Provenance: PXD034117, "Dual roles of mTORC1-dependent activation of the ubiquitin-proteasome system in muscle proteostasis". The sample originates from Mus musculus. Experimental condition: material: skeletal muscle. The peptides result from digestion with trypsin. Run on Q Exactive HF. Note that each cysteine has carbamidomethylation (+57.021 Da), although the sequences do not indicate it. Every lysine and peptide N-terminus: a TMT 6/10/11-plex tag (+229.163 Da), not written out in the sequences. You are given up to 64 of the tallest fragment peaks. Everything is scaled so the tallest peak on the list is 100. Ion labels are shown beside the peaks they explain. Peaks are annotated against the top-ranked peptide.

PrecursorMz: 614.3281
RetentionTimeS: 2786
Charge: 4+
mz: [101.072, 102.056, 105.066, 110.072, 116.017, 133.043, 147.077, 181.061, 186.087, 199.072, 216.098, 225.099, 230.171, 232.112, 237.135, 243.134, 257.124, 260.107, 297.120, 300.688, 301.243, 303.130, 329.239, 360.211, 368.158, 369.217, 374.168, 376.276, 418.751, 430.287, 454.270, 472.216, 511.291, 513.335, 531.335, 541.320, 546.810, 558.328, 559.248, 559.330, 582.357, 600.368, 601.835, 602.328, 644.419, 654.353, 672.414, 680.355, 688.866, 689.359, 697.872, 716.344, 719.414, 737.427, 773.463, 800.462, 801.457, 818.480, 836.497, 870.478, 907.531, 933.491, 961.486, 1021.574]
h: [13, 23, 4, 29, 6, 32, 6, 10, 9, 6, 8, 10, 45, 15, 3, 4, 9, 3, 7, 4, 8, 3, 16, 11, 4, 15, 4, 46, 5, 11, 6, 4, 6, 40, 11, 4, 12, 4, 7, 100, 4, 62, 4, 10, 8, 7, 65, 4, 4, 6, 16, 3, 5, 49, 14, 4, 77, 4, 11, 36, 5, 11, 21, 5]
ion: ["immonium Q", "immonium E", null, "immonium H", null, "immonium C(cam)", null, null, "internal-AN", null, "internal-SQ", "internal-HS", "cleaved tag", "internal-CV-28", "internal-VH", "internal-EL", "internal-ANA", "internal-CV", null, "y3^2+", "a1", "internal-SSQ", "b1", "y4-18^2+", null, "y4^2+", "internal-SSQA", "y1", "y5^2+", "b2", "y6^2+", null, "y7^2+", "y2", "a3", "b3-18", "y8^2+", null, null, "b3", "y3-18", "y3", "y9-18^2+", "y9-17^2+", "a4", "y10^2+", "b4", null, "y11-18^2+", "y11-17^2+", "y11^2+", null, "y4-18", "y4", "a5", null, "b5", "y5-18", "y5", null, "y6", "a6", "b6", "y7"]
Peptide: VTELECVSSQANAVHSHK (prob. 0.99)
Mods: only the fixed ones | Intensity explained: 90% | Bonds covered: 16 of 17 | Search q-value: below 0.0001 | Precursor neutral mass: 2453.283 Da